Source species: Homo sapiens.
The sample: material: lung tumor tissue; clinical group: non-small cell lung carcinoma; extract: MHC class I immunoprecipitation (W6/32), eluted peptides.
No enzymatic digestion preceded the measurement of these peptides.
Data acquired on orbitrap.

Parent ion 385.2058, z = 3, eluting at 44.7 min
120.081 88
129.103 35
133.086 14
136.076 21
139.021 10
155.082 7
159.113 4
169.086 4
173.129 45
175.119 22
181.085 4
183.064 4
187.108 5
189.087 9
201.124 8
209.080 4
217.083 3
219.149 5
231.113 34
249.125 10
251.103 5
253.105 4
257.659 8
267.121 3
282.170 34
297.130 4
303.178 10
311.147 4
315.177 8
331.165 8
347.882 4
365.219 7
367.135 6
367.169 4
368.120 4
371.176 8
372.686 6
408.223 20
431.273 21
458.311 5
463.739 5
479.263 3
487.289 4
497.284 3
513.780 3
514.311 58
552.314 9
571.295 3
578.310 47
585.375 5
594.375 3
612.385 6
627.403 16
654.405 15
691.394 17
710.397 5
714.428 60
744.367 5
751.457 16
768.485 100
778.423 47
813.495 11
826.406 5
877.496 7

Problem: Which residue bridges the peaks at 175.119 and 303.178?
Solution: Between the peaks lies a gap of 128.059, matching glutamine (Q), for which the residue mass is 128.059.

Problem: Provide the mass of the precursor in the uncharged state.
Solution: Result 1152.596 Da; calc: (m/z − 1.00728) × 3.

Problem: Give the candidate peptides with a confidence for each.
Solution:
  EFVSIM[Oxidation]KQR	very high

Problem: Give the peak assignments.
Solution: y1 = 175.119, y2 = 303.178, y3 = 431.273, y4 = 578.310, y5 = 691.394, y6 = 778.423, y7 = 877.496, y4-CH4SO = 514.311, y6-CH4SO = 714.428, y7-CH4SO = 813.495, a2 = 249.125, Imm-F = 120.081

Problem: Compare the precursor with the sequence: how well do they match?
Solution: Theory gives m/z 385.2060; the error is then -0.5 ppm.

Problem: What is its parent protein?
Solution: Calcium uptake protein 1, mitochondrial (MICU1, Q9BPX6), residues 432 to 440.